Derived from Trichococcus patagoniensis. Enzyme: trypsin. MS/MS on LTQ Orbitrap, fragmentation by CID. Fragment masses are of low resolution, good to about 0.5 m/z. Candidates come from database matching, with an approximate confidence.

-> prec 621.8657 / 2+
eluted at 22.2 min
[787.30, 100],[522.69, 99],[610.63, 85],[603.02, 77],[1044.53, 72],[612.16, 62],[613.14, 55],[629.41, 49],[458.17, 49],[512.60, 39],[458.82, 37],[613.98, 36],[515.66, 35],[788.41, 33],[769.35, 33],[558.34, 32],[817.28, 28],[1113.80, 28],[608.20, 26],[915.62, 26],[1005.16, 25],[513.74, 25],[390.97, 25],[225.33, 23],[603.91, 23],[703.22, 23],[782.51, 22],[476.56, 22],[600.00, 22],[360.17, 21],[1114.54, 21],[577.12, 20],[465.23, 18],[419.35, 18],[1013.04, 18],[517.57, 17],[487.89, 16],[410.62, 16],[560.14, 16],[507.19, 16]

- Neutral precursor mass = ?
  1241.717 Da, the result of (m/z minus 1.00728) times 2.

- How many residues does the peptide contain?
  Length: 11 residues.

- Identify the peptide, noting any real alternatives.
  VVEKGTPIFPR
Probability correct: 0.99

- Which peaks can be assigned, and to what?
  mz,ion
419.35,y3
629.41,y5
787.30,y7
915.62,y8
458.17,y8^2+
1044.53,y9
522.69,y9^2+
788.41,y7 isotope

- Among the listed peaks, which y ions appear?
  y3, y5, y7, y8 and y9.

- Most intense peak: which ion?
  The signal at m/z 787.30 corresponds to y7, namely the last 7 residues (GTPIFPR), charge 1+.

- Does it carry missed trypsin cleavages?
  missed=1; after K4.